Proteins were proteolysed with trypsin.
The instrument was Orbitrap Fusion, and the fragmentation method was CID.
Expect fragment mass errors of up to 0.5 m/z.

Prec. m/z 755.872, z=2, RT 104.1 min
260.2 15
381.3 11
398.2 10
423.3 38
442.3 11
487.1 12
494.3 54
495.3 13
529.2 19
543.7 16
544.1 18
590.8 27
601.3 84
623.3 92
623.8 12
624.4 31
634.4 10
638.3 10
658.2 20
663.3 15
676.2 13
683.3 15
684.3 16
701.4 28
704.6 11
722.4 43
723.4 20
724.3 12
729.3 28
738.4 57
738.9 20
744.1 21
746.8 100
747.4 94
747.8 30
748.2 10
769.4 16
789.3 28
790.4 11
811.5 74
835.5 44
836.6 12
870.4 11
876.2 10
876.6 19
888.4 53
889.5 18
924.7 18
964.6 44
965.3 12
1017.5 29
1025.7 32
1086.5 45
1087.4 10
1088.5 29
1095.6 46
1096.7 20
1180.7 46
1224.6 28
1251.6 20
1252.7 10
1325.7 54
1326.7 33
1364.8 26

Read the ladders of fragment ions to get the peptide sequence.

The precursor ion (m/z 755.872, charge 2+) has a neutral mass of 1509.729 Da.

y ions in order from the C-terminus, measured from water plus a proton (19.018):
y2 260.2: +241.2 = a gap consistent with K/Q + L/I
y3 423.3: +163.1 = Y
y4 494.3: +71.0 = A
y5 623.3: +129.0 = E
y6 722.4: +99.1 = V
y7 835.5: +113.1 = L/I
y8 964.6: +129.1 = E
y9 1095.6: +131.0 = M
y10 1224.6: +129.0 = E
y11 1325.7: +101.1 = T
Mass difference, last y ion to MH+: 185.0 = a gap consistent with A + N, or G + K/Q

The b ions, taken from the N-terminus, build up from a proton (1.007):
b 676.2: +675.2 = an unresolved gap
b 789.3: +113.1 = L/I
b 888.4: +99.1 = V
b 1017.5: +129.1 = E
b 1088.5: +71.0 = A
b 1251.6: +163.1 = Y
What is left from the last b ion to MH+ less water: 241.1 = a gap consistent with K/Q + L/I

These singly charged ions give only part of the sequence: <185.0>TEMELVEAY<241.2>. L is written for L/I.

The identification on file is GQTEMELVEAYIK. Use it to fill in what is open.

The gap of 185.0 is GQ, calculated 185.080.
The gap of 241.2 is IK, calculated 241.179.
Total: 1509.738 Da calculated, 1509.729 Da from the precursor.

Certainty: 99%
Peak assignments: 260.2 (y2); 398.2 (b4-H2O); 423.3 (y3); 494.3 (y4); 495.3 (y4 13C); 529.2 (b5-H2O); 623.3 (y5); 658.2 (b6-H2O); 663.3 (y11++); 676.2 (b6); 722.4 (y6); 723.4 (y6 13C); 746.8 (p-H2O++); 789.3 (b7); 790.4 (b7 13C); 835.5 (y7); 836.6 (y7 13C); 870.4 (b8-H2O); 888.4 (b8); 889.5 (b8 13C); 964.6 (y8); 1017.5 (b9); 1088.5 (b10); 1095.6 (y9); 1096.7 (y9 13C); 1224.6 (y10); 1251.6 (b11); 1252.7 (b11 13C); 1325.7 (y11); 1326.7 (y11 13C)